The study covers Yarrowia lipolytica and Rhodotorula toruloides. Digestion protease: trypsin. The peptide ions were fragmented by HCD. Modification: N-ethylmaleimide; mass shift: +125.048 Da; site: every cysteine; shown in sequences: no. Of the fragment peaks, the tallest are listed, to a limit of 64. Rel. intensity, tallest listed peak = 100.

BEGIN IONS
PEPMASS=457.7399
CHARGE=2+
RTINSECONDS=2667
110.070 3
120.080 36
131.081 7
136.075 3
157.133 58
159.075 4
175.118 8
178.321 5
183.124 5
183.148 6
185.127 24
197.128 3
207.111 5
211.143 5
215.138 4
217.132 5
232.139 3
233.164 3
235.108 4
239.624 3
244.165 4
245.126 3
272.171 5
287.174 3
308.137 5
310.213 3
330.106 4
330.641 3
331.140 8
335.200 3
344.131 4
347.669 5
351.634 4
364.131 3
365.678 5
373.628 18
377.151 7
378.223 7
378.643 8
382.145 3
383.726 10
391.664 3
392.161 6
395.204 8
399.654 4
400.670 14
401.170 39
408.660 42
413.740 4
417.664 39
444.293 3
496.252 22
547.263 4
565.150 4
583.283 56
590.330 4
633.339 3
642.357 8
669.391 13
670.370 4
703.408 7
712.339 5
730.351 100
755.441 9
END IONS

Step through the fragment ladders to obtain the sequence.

The precursor appears at m/z 457.7399 with charge 2+; its neutral mass is 913.465 Da.

y-ion ladder, read starting at the C-terminus, from H2O plus a proton (19.018):
y1 175.118: +156.100 = R
y2 232.139: +57.021 = G
y3 395.204: +163.065 = Y
y4 496.252: +101.048 = T
y5 583.283: +87.031 = S
y6 730.351: +147.068 = F
Last y -> MH+ (whole peptide): 184.12 = possibly A + L/I (order not shown)

From these steps alone: <184.12>FSTYGR.

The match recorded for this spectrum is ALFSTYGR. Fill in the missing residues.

- AL: calculated 184.121, observed 184.12
Peptide mass: 913.466 Da (calculated).

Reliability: 0.99
What each peak is: imm. F 120.080, imm. Y 136.075, a(2) 157.133, y(1) 175.118, b(2) 185.127, int(FS-CO) 207.111, y(2) 232.139, int(FS) 235.108, y(4)-H2O++ 239.624, y(6)++ 365.678, y(3) 395.204, y(4) 496.252, y(5) 583.283, y(6)-H2O 712.339, y(6) 730.351